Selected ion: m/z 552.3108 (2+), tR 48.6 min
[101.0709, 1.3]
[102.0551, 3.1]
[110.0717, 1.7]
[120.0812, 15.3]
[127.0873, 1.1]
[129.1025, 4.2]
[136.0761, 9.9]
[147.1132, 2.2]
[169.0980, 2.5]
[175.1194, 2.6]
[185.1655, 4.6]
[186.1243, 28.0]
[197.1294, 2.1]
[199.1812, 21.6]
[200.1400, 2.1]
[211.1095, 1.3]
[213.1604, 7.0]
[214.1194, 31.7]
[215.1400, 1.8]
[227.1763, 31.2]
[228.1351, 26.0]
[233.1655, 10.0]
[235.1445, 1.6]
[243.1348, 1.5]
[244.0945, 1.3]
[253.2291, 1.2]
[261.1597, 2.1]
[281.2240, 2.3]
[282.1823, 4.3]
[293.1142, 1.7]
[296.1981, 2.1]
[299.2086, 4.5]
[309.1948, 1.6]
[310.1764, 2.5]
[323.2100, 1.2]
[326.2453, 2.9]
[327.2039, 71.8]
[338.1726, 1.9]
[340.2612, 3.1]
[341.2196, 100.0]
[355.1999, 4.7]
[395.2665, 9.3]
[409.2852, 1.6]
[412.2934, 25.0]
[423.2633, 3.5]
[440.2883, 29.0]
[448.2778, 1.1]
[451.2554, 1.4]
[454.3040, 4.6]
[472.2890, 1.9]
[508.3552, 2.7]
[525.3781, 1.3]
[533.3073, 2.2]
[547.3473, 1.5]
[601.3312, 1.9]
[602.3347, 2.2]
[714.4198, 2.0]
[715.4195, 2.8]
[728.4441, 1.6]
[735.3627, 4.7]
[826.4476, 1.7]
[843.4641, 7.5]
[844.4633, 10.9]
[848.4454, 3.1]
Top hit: FIELEVTPR
Chance of being right: 90%
Chemical formula: C51H82N12O15
Monoisotopic mass: 1102.6023 Da
Precursor mass error: +4.3 ppm
Matched intensity: 13%
Backbone bonds with an ion: 5 of 8
Protein's organism: Saccharomyces cerevisiae
Order not shown by the fragments: F1-I2, V6-P8
Peak assignments: 102.0551 immonium E | 120.0812 immonium F | 175.1194 y(1) | 228.1351 y(4)-NH3++ | 233.1655 a(2) | 261.1597 b(2) | 472.2890 y(4) | 601.3312 y(5) | 714.4198 y(6) | 843.4641 y(7)

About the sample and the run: Sample source (organism): Saccharomyces cerevisiae. Recorded for this sample: material: mitochondria; genotype: wild type; method: Orbitrap Exploris 480, DDA positive mode. Protein cleavage by trypsin. Tandem mass spectra were obtained by HCD.